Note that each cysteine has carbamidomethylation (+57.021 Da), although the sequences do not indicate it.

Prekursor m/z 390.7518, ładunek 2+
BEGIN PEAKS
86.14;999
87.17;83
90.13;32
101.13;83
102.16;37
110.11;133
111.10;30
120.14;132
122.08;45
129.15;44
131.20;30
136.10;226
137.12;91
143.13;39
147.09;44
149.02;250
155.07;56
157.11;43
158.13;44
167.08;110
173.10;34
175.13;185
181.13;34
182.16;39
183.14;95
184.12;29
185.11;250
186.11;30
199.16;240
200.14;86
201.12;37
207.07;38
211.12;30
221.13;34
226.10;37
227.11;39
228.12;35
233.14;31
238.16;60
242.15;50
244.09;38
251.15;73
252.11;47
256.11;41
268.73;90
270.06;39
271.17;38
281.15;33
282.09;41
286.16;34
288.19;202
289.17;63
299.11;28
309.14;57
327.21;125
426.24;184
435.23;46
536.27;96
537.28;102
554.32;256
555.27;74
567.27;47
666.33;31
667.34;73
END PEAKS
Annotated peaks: 185.11 [y1], 256.11 [y2], 426.24 [y4], 554.32 [y5], 667.34 [y6], 227.11 [b2], 167.08 [y1-H2O], 238.16 [y2-H2O], 309.14 [y3-H2O], 536.27 [y5-H2O], 537.28 [y5-NH3], 199.16 [a2], 327.21 [y3 or a3], 555.27 [y5 M+1]
Candidate: LLQVAAR(+10.01)
Confidence in the match: very high
Mods: a heavy SILAC label on R7; Theoretical neutral mass: 779.4893 Da; Mass error: -0.3 ppm; Taxon: Homo sapiens

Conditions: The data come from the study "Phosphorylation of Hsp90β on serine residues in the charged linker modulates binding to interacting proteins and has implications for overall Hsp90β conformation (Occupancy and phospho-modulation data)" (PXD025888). Organism(s): Homo sapiens. For these measurements the instrument was Orbitrap Fusion. Expect fragment mass errors of up to 0.5 m/z.